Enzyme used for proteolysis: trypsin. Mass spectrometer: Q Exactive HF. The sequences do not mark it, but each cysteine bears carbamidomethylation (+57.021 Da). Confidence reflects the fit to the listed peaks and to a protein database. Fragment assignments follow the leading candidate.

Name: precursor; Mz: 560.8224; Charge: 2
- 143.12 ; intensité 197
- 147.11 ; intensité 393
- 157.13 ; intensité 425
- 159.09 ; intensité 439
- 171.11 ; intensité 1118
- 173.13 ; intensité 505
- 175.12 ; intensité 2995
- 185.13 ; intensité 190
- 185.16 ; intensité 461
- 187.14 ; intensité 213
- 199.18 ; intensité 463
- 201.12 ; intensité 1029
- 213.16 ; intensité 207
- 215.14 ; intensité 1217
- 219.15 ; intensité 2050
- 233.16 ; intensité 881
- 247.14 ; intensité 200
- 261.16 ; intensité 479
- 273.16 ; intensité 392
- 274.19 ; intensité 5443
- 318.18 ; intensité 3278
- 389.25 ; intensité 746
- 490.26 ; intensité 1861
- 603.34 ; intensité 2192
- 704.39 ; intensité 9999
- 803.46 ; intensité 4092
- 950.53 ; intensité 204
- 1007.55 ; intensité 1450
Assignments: [(704.39, "y6"), (274.19, "y2"), (803.46, "y7"), (318.18, "b3"), (175.12, "y1"), (603.34, "y5"), (219.15, "internal-FV-28"), (490.26, "y4"), (1007.55, "y9"), (215.14, "internal-TL"), (171.11, "b2"), (201.12, "internal-VT"), (173.13, "internal-VT-28"), (187.14, "internal-TL-28"), (950.53, "y8"), (247.14, "internal-FV"), (143.12, "a2")]
Candidates, best first:
  LGFVTLTDVR (confidence 50%)
  LGFVTITDVR (confidence 50%)
Precursor neutral mass: 1119.630 Da